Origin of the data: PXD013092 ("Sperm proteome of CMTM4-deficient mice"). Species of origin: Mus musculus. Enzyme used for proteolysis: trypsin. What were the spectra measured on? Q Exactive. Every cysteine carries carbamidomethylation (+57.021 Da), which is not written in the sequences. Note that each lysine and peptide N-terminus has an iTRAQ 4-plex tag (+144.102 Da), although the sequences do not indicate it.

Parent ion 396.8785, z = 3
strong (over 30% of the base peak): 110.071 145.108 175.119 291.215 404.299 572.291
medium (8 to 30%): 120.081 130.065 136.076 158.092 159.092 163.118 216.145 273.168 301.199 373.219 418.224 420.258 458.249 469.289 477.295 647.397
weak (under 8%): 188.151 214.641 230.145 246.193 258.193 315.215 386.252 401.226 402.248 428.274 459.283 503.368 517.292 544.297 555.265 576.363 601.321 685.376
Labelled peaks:
mz,ion
175.119,y1 +R
373.219,y3 +PT
301.199,b2 +VG
601.321,b4 +WN
158.092,y1-NH3
459.283,a3
159.092,imm. W
145.108,tag ion
Ranking:
#1 VGWNSQPTR (good, 95%)
Modified residues: only the fixed ones
Chemical formula: C49[13C]3H81N16[15N]O15
Calculated mass: 1187.6169 Da
Precursor mass error: -2.7 ppm
Matched intensity: 22%
Bonds covered: 4 of 8
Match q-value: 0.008
Protein: Isobutyryl-CoA dehydrogenase, mitochondrial (Acad8, Q9D7B6)
Protein positions: 234-242
Neutral mass: 1187.614 Da
Residues the ladder does not order: V1-G2, W3-N4, S5-Q6, P7-T8